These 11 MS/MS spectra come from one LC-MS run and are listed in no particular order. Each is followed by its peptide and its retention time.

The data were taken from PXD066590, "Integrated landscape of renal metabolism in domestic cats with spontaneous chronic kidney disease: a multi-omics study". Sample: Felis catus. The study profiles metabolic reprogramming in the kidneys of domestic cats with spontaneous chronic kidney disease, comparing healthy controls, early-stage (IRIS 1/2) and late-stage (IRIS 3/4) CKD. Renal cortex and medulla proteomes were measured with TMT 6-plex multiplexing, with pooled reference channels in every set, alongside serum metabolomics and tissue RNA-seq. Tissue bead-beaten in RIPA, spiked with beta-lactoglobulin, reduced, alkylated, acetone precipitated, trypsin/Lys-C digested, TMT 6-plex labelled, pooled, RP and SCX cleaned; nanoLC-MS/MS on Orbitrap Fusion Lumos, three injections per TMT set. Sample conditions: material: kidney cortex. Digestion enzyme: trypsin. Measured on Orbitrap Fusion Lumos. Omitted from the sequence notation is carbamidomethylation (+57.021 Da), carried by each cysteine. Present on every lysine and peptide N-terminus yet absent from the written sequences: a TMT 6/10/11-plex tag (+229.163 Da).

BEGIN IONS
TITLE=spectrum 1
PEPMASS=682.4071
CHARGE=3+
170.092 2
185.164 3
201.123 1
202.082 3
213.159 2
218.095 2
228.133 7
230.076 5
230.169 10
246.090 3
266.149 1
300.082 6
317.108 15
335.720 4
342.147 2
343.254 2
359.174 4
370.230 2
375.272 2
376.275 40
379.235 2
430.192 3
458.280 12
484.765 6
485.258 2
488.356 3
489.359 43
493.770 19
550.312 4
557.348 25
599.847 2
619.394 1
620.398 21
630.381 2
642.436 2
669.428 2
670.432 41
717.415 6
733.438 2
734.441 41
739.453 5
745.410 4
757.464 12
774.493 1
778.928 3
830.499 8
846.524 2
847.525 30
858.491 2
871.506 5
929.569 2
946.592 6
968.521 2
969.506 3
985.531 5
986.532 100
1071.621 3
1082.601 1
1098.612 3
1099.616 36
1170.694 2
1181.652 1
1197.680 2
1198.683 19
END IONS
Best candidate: LDVLSNDLVINMLK 99%
Fragment matches: 376.275 [y1]; 489.359 [y2]; 620.398 [y3]; 734.441 [y4]; 847.525 [y5]; 946.592 [y6]; 343.254 [b1]; 458.280 [b2]; 557.348 [b3]; 670.432 [b4]; 757.464 [b5]; 871.506 [b6]; 986.532 [b7]; 1099.616 [b8]; 1198.683 [b9]; 717.415 [y4-NH3]; 830.499 [y5-NH3]; 929.569 [y6-NH3]; 739.453 [b5-H2O]; 968.521 [b7-H2O]; 969.506 [b7-NH3]; 1181.652 [b9-NH3]; 642.436 [a4]; 1071.621 [a8]; 1170.694 [a9]; 185.164 [internal VL-CO]; 201.123 [internal LS]; 202.082 [internal SN]; 213.159 [internal VL]; 218.095 [internal NM-CO]; 228.133 [internal IN]; 230.076 [internal ND]; 246.090 [internal NM]; 317.108 [internal SND]; 359.174 [internal INM]; 430.192 [internal LSND]; 230.169 [intact tag]
Retention time: 162.9 min

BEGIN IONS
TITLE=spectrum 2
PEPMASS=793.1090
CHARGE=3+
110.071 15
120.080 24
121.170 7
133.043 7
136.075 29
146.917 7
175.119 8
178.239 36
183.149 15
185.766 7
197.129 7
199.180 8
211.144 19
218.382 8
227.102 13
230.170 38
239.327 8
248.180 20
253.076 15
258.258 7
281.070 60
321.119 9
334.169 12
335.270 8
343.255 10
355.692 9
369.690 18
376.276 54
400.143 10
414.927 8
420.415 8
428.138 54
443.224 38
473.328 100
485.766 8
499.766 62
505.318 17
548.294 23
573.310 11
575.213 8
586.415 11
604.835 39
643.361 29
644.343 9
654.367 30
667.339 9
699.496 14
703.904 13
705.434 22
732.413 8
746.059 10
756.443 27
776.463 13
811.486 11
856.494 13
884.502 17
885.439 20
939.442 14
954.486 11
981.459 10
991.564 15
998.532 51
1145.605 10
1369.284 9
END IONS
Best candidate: ANEVLQNFLQSQASIEK 99%
Fragment matches: 376.276 [y1]; 505.318 [y2]; 705.434 [y4]; 776.463 [y5]; 991.564 [y7]; 643.361 [b4]; 756.443 [b5]; 884.502 [b6]; 1145.605 [b8]; 120.080 [imm. F]; 230.170 [intact tag]
Retention time: 147.6 min

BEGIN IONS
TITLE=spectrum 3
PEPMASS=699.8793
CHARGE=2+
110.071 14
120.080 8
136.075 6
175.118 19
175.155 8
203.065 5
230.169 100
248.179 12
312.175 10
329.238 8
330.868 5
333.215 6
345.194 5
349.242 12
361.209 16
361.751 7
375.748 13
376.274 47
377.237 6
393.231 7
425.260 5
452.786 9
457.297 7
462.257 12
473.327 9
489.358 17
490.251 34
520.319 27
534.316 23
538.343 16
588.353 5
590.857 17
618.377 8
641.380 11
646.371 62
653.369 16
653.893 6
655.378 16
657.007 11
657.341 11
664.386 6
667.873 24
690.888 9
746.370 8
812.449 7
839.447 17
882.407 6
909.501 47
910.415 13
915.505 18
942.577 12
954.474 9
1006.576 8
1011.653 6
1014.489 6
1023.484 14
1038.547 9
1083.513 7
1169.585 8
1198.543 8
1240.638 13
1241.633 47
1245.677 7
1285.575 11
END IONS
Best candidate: MEPCYIK 95%
Fragment matches: 376.274 [y1]; 489.358 [y2]; 812.449 [y4]; 909.501 [y5]; 1038.547 [y6]; 361.209 [b1]; 490.251 [b2]; 1023.484 [b6]; 333.215 [a1]; 462.257 [a2]; 136.075 [imm. Y]; 230.169 [intact tag]
Retention time: 66.7 min

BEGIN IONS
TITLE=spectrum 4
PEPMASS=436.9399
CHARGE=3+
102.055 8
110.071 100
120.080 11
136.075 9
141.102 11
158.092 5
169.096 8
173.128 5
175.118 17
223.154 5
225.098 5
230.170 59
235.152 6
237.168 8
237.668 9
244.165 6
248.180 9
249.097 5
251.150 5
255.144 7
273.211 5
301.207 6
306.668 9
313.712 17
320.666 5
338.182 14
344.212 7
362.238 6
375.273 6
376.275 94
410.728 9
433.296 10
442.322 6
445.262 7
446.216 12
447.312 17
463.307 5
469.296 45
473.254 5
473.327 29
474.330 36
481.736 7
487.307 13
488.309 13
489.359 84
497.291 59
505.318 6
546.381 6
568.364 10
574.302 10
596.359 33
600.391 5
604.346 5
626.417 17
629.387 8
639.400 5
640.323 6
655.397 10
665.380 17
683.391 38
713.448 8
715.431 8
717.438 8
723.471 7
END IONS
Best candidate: NIEPHLK 95%
Fragment matches: 376.275 [y1]; 489.359 [y2]; 626.417 [y3]; 313.712 [y3++]; 723.471 [y4]; 362.238 [y4++]; 344.212 [b1]; 683.391 [b4]; 410.728 [b5++]; 665.380 [b4-H2O]; 655.397 [a4]; 102.055 [imm. E]; 110.071 [imm. H]; 230.170 [intact tag]
Retention time: 38.9 min

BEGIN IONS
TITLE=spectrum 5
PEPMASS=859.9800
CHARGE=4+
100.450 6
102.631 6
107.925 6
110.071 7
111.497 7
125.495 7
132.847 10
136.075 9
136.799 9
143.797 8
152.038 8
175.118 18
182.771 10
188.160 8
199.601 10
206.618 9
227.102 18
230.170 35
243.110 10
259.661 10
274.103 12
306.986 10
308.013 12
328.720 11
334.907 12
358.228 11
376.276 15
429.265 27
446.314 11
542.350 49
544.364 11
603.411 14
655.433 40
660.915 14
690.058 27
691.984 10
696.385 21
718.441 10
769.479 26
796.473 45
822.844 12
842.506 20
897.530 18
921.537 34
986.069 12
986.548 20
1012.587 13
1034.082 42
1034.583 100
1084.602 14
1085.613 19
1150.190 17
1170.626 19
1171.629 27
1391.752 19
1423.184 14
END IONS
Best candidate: QALLNQTGDVTPEGTYVTPFKDAKR 99%
Fragment matches: 175.118 [y1]; 603.411 [y3]; 718.441 [y4]; 1034.082 [y14++]; 1084.602 [y15++]; 1391.752 [y21++]; 358.228 [b1]; 429.265 [b2]; 542.350 [b3]; 655.433 [b4]; 769.479 [b5]; 897.530 [b6]; 1170.626 [b9]; 274.103 [internal TGD]; 136.075 [imm. Y]; 230.170 [intact tag]; 1034.583 [y14++ 13C]; 1171.629 [b9 13C]
Retention time: 110.6 min

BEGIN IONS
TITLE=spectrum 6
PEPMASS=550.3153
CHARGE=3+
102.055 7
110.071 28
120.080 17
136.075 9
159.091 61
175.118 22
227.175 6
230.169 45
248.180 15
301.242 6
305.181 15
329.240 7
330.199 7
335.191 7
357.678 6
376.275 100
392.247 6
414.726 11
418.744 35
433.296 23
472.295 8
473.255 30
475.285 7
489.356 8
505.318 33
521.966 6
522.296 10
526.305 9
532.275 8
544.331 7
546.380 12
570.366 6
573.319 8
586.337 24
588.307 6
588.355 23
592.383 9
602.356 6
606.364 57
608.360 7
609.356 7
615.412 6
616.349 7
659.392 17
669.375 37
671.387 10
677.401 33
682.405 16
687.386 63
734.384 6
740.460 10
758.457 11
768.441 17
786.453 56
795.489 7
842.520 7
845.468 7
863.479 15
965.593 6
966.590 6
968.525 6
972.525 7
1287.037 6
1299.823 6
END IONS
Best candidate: NEITVWATEK 99%
Fragment matches: 376.275 [y1]; 505.318 [y2]; 606.364 [y3]; 677.401 [y4]; 863.479 [y5]; 473.255 [b2]; 586.337 [b3]; 687.386 [b4]; 786.453 [b5]; 972.525 [b6]; 588.355 [y3-H2O]; 659.392 [y4-H2O]; 330.199 [y4-H2O++]; 845.468 [y5-H2O]; 669.375 [b4-H2O]; 768.441 [b5-H2O]; 758.457 [a5]; 102.055 [imm. E]; 159.091 [imm. W]; 230.169 [intact tag]
Retention time: 110.5 min

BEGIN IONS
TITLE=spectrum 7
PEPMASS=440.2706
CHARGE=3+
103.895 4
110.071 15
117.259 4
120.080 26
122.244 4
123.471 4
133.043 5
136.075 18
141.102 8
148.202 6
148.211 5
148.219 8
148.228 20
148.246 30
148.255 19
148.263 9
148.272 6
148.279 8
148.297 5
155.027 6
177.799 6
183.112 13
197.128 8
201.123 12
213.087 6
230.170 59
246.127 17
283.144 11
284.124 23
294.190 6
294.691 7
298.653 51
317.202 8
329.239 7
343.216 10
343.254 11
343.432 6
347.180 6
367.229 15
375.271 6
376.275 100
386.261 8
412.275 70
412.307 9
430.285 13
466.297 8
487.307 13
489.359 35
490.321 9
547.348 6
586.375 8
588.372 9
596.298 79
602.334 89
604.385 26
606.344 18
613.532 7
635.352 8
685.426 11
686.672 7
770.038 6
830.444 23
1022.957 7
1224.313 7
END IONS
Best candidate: SLGDLDLK 99%
Fragment matches: 376.275 [y1]; 489.359 [y2]; 604.385 [y3]; 317.202 [b1]; 430.285 [b2]; 487.307 [b3]; 602.334 [b4]; 830.444 [b6]; 586.375 [y3-H2O]; 412.275 [b2-H2O]; 230.170 [intact tag]
Retention time: 110.3 min

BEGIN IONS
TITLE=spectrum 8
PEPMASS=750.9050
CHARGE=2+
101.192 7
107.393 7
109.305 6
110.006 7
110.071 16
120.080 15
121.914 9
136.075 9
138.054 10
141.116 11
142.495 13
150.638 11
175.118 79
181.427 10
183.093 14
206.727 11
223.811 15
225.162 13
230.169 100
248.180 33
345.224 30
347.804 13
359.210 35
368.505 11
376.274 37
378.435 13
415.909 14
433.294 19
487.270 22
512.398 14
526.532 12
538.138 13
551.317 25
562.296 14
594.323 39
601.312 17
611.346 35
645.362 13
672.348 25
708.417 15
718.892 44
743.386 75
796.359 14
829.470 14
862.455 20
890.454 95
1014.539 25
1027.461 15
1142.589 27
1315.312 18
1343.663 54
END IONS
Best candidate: EQNAAFPPLER 99%
Fragment matches: 175.118 [y1]; 611.346 [y5]; 1014.539 [y9]; 1142.589 [y10]; 359.210 [b1]; 487.270 [b2]; 601.312 [b3]; 672.348 [b4]; 743.386 [b5]; 890.454 [b6]; 594.323 [y5-NH3]; 862.455 [a6]; 120.080 [imm. F]; 230.169 [intact tag]
Retention time: 67.4 min

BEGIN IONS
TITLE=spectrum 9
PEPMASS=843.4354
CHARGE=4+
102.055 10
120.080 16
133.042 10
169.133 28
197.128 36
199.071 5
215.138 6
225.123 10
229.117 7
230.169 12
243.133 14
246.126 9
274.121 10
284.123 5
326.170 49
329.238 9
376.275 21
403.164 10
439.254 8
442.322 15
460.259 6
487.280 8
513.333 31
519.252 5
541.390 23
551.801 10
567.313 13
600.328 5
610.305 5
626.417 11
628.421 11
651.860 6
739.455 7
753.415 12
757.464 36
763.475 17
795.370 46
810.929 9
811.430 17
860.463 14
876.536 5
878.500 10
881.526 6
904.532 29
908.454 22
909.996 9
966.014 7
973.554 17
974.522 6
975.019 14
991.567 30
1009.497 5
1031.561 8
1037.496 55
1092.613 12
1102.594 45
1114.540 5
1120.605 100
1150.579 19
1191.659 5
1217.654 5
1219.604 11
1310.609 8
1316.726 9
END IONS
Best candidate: TEYGDLELCIEVVDSVQEAIDHIHK 99%
Fragment matches: 376.275 [y1]; 513.333 [y2]; 626.417 [y3]; 763.475 [y4]; 878.500 [y5]; 1191.659 [y8]; 753.415 [y11++]; 810.929 [y12++]; 860.463 [y13++]; 909.996 [y14++]; 974.522 [y15++]; 460.259 [b2]; 795.370 [b5]; 908.454 [b6]; 1037.496 [b7]; 1150.579 [b8]; 1310.609 [b9]; 1009.497 [a7]; 403.164 [internal ELC]; 102.055 [imm. E]; 133.042 [imm. C(cam)]; 230.169 [intact tag]; 811.430 [y12++ 13C]; 975.019 [y15++ 13C]
Retention time: 158.0 min

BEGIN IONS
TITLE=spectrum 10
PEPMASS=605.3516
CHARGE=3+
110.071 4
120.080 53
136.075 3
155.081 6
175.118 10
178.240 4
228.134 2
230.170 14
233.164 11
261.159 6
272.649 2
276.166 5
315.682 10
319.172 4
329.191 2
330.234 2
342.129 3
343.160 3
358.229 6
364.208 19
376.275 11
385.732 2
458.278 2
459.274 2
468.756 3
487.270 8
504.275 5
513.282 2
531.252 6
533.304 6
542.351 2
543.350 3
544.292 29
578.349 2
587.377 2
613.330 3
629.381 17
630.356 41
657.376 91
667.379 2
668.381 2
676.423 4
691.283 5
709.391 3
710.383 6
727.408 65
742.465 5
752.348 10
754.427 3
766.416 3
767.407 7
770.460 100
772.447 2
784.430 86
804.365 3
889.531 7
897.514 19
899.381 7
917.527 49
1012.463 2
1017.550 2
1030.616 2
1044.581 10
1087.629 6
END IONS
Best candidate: QEGIIFIGPPSSAIR 99%
Fragment matches: 175.118 [y1]; 533.304 [y5]; 630.356 [y6]; 315.682 [y6++]; 727.408 [y7]; 364.208 [y7++]; 784.430 [y8]; 897.514 [y9]; 1044.581 [y10]; 358.229 [b1]; 487.270 [b2]; 544.292 [b3]; 657.376 [b4]; 770.460 [b5]; 917.527 [b6]; 1030.616 [b7]; 1087.629 [b8]; 613.330 [y6-NH3]; 709.391 [y7-H2O]; 710.383 [y7-NH3]; 766.416 [y8-H2O]; 767.407 [y8-NH3]; 330.234 [a1]; 459.274 [a2]; 629.381 [a4]; 742.465 [a5]; 889.531 [a6]; 155.081 [internal GP]; 233.164 [internal IF-CO]; 261.159 [internal IF]; 343.160 [internal PSSA]; 120.080 [imm. F]; 230.170 [intact tag]
Retention time: 131.1 min

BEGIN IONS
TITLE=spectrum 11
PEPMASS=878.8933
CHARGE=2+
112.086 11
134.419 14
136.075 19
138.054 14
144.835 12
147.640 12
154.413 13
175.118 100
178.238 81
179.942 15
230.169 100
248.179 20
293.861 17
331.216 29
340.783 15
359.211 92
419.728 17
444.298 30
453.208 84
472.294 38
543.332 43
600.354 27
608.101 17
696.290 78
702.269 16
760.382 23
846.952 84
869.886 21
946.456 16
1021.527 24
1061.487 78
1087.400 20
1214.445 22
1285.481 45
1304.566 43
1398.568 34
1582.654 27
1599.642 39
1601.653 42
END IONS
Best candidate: ELAGCWDQDYDR 99%
Fragment matches: 175.118 [y1]; 453.208 [y3]; 696.290 [y5]; 1214.445 [y9]; 1285.481 [y10]; 1398.568 [y11]; 359.211 [b1]; 472.294 [b2]; 543.332 [b3]; 600.354 [b4]; 760.382 [b5]; 946.456 [b6]; 1061.487 [b7]; 1304.566 [b9]; 1582.654 [b11]; 331.216 [a1]; 444.298 [a2]; 869.886 [precursor-H2O++]; 112.086 [imm. R-NH3]; 136.075 [imm. Y]; 230.169 [intact tag]
Retention time: 85.8 min